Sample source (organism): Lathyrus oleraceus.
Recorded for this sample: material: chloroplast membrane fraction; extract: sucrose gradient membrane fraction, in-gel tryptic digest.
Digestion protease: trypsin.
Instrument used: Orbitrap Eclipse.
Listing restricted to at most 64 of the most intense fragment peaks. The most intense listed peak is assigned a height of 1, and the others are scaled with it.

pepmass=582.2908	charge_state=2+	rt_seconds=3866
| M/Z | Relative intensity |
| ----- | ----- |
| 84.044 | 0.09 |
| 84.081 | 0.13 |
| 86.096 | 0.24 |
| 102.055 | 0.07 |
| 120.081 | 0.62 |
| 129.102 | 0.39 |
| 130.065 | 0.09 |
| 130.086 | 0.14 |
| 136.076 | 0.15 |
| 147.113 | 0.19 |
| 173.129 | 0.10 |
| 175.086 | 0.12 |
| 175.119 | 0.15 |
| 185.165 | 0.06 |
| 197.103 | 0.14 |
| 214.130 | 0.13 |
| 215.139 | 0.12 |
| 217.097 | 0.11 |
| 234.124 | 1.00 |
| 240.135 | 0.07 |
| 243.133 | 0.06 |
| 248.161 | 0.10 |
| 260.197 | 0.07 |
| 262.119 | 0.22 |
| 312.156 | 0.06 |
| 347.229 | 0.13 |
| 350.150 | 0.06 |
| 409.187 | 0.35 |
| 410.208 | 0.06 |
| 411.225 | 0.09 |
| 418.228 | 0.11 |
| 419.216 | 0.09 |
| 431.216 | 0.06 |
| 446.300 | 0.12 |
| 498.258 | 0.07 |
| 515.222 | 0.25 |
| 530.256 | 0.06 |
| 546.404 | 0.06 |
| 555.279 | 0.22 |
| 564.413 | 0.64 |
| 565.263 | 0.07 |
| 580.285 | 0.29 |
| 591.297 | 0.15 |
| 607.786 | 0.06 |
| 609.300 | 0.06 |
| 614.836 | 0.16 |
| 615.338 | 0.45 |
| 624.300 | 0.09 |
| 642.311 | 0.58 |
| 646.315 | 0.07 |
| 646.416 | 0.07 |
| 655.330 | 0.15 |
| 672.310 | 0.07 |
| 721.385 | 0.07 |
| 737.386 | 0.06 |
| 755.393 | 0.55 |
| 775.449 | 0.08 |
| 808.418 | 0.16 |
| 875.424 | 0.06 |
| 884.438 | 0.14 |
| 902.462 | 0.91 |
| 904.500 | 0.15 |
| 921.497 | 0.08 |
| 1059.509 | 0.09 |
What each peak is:
- 84.081: imm K-NH3
- 86.096: imm L/I
- 120.081: imm F
- 129.102: y1-H2O
- 130.086: y1-NH3
- 136.076: imm Y
- 147.113: y1
- 234.124: a2
- 248.161: y2
- 262.119: b2
- 409.187: b3
- 411.225: y3
- 498.258: y4
- 555.279: y5
- 591.297: b5-H2O
- 609.300: b5
- 624.300: y6-H2O
- 642.311: y6
- 737.386: y7-H2O
- 755.393: y7
- 902.462: y8
Suggested sequence: NFFLSGSYTK
Confidence: confident
Calculated monoisotopic mass: 1162.5659 Da | Error: +1.0 ppm | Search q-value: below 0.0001 | Protein match: Zeta-carotene desaturase (KIW84_063968, A0A9D5A5I4) | Residues: 512-521